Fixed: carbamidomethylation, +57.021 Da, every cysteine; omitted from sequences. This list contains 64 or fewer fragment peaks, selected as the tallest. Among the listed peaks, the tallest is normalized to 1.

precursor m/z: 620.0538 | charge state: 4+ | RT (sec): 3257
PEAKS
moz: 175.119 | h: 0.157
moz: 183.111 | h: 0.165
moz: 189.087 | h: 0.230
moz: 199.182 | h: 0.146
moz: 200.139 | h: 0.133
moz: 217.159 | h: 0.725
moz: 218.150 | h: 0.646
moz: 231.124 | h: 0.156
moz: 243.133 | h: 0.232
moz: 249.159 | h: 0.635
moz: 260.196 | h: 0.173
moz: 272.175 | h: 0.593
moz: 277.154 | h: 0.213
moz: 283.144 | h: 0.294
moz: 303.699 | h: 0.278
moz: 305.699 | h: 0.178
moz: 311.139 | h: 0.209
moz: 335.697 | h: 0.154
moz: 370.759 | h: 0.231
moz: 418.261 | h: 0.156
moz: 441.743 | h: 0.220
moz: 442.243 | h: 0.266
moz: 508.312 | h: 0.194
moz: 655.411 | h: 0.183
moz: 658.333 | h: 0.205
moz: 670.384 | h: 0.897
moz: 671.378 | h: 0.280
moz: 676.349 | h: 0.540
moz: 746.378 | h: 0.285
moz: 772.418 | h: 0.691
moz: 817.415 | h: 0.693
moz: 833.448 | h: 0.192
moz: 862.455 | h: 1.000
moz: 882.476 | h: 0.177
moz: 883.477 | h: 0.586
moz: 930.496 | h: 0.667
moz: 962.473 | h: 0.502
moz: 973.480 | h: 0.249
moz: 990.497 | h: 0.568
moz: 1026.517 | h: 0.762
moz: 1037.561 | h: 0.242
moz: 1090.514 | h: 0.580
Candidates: {"IWNDKHSYDEAKQSVEESLAK": "90%"}
Calculated monoisotopic mass: 2476.1870 Da
Matched intensity: 25%
From protein: Aldo/keto reductase (IGS65_003940, A0AAX1K4Q6)
Measured neutral mass: 2476.186 Da
Assigned peaks: y2 at 218.15, a2 at 272.18, y4 at 418.26, y6-H2O at 658.33, y6 at 676.35, y8 at 862.46, y9-NH3 at 973.48, y9 at 990.50
Further peaks fit a co-eluting peptide: KADKVLIGGGM(+15.99)TYTFLK (3+), giving b2 at 200.14, y2 at 260.20, y4 at 508.31, b6 at 655.41, y5 at 671.38, y6 at 772.42, y10 at 1090.51

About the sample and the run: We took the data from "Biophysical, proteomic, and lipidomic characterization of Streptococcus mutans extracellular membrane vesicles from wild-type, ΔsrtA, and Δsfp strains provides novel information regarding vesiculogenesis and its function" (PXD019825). Organism(s): Streptococcus mutans serotype C. Experimental condition: material: cytoplasmic membrane; medium: Terleckyj defined medium; genotype: srtA deletion. Digestion enzyme: trypsin. MS/MS acquired on Q Exactive HF.